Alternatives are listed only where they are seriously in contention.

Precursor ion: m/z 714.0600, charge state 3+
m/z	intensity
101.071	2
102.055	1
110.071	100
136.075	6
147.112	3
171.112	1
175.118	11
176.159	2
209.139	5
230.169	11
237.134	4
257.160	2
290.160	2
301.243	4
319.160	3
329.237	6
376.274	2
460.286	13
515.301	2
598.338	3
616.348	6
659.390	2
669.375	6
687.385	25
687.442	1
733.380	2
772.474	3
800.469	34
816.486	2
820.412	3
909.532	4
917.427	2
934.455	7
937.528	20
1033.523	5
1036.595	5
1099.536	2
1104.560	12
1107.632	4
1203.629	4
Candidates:
#1 [+229.1629]-DGLTALHVAVNSSADSVVR, 99%
Chemical formula: C88[13C]4H155N26[15N]O31; Observed mass: 2139.158 Da
Marked peaks:
101.071	2	unassigned
102.055	1	unassigned
110.071	100	imm. H
136.075	6	unassigned
147.112	3	unassigned
171.112	1	int. GL
175.118	11	y1
176.159	2	unassigned
209.139	5	int. HV-CO
230.169	11	whole tag
237.134	4	int. HV
257.160	2	y2-NH3
290.160	2	unassigned
301.243	4	unassigned
319.160	3	unassigned
329.237	6	unassigned
376.274	2	unassigned
460.286	13	y4
515.301	2	b3
598.338	3	b4-H2O
616.348	6	b4
659.390	2	a5
669.375	6	b5-H2O
687.385	25	b5
687.442	1	unassigned
733.380	2	y7
772.474	3	a6
800.469	34	b6
816.486	2	unassigned
820.412	3	y8
909.532	4	a7
917.427	2	y9-NH3
934.455	7	y9
937.528	20	b7
1033.523	5	y10
1036.595	5	b8
1099.536	2	unassigned
1104.560	12	y11
1107.632	4	b9
1203.629	4	y12

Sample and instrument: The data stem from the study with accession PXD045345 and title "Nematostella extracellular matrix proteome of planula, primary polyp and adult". This one is from Nematostella vectensis. Experimental condition: material: decellularized mesoglea (extracellular matrix). The sample was digested using trypsin. The peptides were measured on Q Exactive.